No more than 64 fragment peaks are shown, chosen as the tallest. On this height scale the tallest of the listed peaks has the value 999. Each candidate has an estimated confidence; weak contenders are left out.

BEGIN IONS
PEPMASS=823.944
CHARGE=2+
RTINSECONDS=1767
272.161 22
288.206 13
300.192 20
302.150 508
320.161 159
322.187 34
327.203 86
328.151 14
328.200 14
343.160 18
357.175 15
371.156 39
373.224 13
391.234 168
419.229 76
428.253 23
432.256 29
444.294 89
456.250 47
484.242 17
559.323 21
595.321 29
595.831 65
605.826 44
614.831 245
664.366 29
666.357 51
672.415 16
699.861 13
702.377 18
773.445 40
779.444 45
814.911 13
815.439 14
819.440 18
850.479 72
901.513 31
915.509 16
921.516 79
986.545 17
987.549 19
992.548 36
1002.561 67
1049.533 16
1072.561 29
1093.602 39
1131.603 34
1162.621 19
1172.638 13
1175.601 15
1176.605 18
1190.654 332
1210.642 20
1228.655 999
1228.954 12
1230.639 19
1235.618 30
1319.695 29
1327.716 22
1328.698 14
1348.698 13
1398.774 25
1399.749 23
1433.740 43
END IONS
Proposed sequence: FTAVPETQTLDGVLR
Confidence: 99%
Alternatives: none close
PTMs: none
Elemental formula: C73H119N19O24
Calculated monoisotopic mass: 1645.8675 Da
Explained intensity: 62%
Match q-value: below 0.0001
Protein's organism: Myxococcus xanthus
Neutral mass: 1645.873 Da
Peak assignments: 272.161 is internal TAV; 288.206 is y2; 302.150 is b3-H2O; 320.161 is b3; 328.151 is internal PET; 391.234 is a4; 419.229 is b4; 444.294 is y4; 559.323 is y5; 605.826 is y11-H2O^2; 614.831 is y11^2; 664.366 is y12^2; 815.439 is p-NH3^2; 901.513 is y8; 1002.561 is y9; 1131.603 is y10; 1210.642 is y11-H2O; 1228.655 is y11; 1327.716 is y12; 1398.774 is y13

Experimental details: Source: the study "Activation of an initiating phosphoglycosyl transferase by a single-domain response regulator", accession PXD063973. Sample source (organism): Myxococcus xanthus DK 1622. Conditions of this sample: strain: DK1622 background; material: cells. Cleavage enzyme: trypsin. Setup: Orbitrap Exploris 480, HCD.